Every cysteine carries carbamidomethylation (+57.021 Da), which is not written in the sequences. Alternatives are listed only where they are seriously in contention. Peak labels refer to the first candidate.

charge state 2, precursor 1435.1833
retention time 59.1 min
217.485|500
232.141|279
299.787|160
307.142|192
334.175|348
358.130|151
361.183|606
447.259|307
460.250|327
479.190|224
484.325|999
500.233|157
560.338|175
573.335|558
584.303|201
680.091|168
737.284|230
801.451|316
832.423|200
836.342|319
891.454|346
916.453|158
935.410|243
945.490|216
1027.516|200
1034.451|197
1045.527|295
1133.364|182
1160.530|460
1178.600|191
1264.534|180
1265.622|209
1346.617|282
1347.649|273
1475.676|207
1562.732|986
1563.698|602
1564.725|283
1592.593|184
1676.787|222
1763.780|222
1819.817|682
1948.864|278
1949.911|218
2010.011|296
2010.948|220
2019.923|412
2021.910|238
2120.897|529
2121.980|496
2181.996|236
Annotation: 232.141 [y2], 361.183 [y3], 460.250 [y4], 573.335 [y5], 584.303 [b6-H2O], 801.451 [y7], 832.423 [b8-H2O], 1027.516 [y9-H2O], 1045.527 [y9], 1160.530 [y10], 1346.617 [y12], 1475.676 [y13], 1562.732 [y14], 1948.864 [y18], 2019.923 [y19]
Interpretation: LSQTATFTAEGSISESVDEDEVLVEGR
Confidence in the match: 90%
Mods: none; Formula: C120H193N31O50; Theoretical neutral mass: 2868.3513 Da; Error: +0.3 ppm; Bond coverage: 12 of 26; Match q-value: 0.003; Precursor neutral mass: 2868.352 Da

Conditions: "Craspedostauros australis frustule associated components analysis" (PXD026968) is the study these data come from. Sample from Craspedostauros australis. Proteomic characterization of frustule associated components (FACs) from the fouling diatom Craspedostauros australis, to identify the polypeptide (caFAP1) that forms the cell wall coating. Anion-exchange purified FACs were analysed as gel bands, and the whole urea/DTT cell wall extract was analysed in gel pieces. The sample: material: frustule (cell wall) extract. Proteolysis: trypsin. The experiment used Q Exactive HF as its mass spectrometer.